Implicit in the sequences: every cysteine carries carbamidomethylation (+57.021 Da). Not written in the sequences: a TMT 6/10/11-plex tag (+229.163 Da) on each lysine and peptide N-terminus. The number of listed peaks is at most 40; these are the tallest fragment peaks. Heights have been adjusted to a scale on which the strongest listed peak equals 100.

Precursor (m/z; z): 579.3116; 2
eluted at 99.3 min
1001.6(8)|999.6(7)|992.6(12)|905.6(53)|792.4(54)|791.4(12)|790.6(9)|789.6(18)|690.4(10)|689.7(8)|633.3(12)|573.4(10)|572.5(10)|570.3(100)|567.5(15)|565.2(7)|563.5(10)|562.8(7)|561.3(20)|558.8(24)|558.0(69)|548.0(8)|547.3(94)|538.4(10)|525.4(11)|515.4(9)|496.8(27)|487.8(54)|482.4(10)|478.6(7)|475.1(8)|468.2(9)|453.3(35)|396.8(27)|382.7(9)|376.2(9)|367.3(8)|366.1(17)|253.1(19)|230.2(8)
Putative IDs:
1. HTGPGILSM(ox), 0.75
2. HTGPGLLSM(ox), 0.20
I/L variants: identical fragment masses.
Precursor neutral mass: 1156.609 Da
Fragment ions under the best match: 253.1 = y(2); 366.1 = y(3); 367.3 = b(1); 396.8 = b(6)²⁺; 453.3 = b(7)²⁺; 468.2 = b(2); 496.8 = b(8)²⁺; 525.4 = b(3); 570.3 = precursor-H2O²⁺; 633.3 = y(6); 690.4 = y(7); 791.4 = y(8); 792.4 = b(6); 905.6 = b(7); 992.6 = b(8)

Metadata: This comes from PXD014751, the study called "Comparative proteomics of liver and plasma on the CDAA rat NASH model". The sample originates from Rattus norvegicus. The sample: strain: Han Wistar (RjHan:WI); time: 12 weeks on diet; diet: CDAA and CSAA animals mixed in one TMT plex. The protein sample was treated with trypsin for digestion. Mass spectrometer: Orbitrap Fusion Lumos. Fragmentation method: CID. The fragment scans are low resolution (about ±0.5 m/z).